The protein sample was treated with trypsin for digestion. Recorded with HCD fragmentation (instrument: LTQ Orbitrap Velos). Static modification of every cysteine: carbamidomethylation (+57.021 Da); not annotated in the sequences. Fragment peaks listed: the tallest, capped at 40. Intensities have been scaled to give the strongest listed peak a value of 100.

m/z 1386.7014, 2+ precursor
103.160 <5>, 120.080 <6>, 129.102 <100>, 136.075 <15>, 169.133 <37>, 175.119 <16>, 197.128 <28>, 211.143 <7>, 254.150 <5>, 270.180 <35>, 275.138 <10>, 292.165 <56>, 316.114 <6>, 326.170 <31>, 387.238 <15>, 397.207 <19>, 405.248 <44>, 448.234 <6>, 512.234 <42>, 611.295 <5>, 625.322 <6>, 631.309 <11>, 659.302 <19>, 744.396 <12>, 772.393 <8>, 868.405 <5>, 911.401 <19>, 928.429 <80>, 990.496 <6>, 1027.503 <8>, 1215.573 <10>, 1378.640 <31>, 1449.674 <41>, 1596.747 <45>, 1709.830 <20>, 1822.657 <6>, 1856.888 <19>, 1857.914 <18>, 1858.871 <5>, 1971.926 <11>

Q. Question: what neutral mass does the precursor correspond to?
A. 2771.388 Da = 2 × (m/z − 1.00728).

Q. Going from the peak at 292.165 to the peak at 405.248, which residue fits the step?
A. The spacing comes out at 113.083. That corresponds to leucine or isoleucine (L/I), residue mass 113.084.

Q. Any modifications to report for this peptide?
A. No.

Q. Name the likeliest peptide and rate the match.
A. YKIPVEADFLFAYSTVPGYYSWR
Conf.: 90%

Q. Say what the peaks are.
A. [(928.429, "y7"), (292.165, "b2"), (1596.747, "y13"), (405.248, "b3"), (512.234, "int PVEAD"), (1449.674, "y12"), (169.133, "int PV-CO"), (1378.640, "y11"), (326.170, "int PVE"), (197.128, "int PV"), (1709.830, "y14"), (1856.888, "y15"), (397.207, "int PVEA"), (911.401, "y7-NH3"), (659.302, "int PVEADF"), (175.119, "y1"), (136.075, "imm(Y)"), (387.238, "b3-H2O"), (1971.926, "y16"), (1215.573, "y10"), (275.138, "b2-NH3"), (1027.503, "y8"), (211.143, "int IP"), (120.080, "imm(F)"), (448.234, "y3"), (316.114, "int EAD"), (611.295, "y4"), (254.150, "int VPG")]

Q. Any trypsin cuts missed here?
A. Cleavage was missed after K2, for a total of 1.

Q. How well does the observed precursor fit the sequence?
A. By calculation the m/z is 1386.6890, which means an error of +8.9 ppm.